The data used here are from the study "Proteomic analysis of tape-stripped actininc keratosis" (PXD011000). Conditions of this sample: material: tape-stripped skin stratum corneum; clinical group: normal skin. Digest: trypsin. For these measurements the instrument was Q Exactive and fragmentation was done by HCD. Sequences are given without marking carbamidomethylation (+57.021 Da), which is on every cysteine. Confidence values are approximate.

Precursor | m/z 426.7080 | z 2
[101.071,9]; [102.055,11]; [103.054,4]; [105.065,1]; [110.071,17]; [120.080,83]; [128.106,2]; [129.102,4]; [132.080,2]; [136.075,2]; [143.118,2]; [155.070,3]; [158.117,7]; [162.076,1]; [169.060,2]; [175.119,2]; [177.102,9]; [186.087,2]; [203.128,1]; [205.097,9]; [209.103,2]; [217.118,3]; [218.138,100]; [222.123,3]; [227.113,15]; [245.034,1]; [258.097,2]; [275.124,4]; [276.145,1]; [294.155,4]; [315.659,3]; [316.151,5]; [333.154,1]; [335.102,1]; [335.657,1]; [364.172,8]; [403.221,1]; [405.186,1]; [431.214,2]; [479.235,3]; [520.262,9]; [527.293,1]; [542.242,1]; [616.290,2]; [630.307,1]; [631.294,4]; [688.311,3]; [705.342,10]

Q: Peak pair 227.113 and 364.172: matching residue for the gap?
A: That is a gap of 137.059, so it matches histidine (H) (residue mass 137.059).

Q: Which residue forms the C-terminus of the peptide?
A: Alanine (A).

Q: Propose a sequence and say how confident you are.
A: FGQGVHHA (prob. 98%)

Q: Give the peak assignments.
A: 227.113 y2, 364.172 y3, 520.262 y5, 705.342 y7, 205.097 b2, 333.154 b3, 209.103 y2-H2O, 631.294 y6-NH3, 316.151 y6-NH3 2+, 688.311 y7-NH3, 177.102 a2, 186.087 GQ internal, 275.124 HH internal, 294.155 GVH internal, 431.214 GVHH internal, 101.071 Imm-Q, 110.071 Imm-H, 120.080 Imm-F

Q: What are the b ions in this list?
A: b2 and b3.